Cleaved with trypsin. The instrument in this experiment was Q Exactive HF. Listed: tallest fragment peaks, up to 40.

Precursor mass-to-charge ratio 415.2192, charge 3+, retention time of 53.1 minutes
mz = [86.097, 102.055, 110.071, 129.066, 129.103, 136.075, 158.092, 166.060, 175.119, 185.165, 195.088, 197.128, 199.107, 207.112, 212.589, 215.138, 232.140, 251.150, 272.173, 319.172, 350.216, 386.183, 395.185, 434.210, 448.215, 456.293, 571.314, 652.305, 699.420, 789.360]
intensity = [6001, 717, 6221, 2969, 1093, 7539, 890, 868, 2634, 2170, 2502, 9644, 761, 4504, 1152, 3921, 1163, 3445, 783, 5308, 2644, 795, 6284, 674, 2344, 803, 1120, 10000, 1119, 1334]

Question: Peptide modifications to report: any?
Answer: No, nothing to report.

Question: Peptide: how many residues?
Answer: The peptide has 11 residues.

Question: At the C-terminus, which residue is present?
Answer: Arginine, R.

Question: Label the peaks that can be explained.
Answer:
m/z 175.119: y1+ +R
m/z 232.140: y2+ +G
m/z 319.172: y3+ +S
m/z 448.215: y4+ +E
m/z 652.305: y6+ +GF
m/z 789.360: y7+ +H
m/z 395.185: y7++
m/z 158.092: y1-NH3+
m/z 386.183: y7-H2O++
m/z 102.055: a1+
m/z 215.138: a2+
m/z 195.088: internal HG
m/z 251.150: internal LH
m/z 350.216: internal VLH
m/z 86.097: immonium L/I
m/z 110.071: immonium H

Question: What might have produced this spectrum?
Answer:
#1 EIVLHGFESGR | 0.99

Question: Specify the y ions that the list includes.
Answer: y1, y2, y3, y4, y6 and y7.

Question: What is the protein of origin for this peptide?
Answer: Cytochrome bc1 complex cytochrome b subunit (MLI01_10550, A0A4Y4B6Z0, Microbacterium maritypicum), residues 453 to 463; it is shared, with other genes numbering 2.

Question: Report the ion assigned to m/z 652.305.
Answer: m/z 652.305 represents y6+, namely the last 6 residues (GFESGR), charge 1+.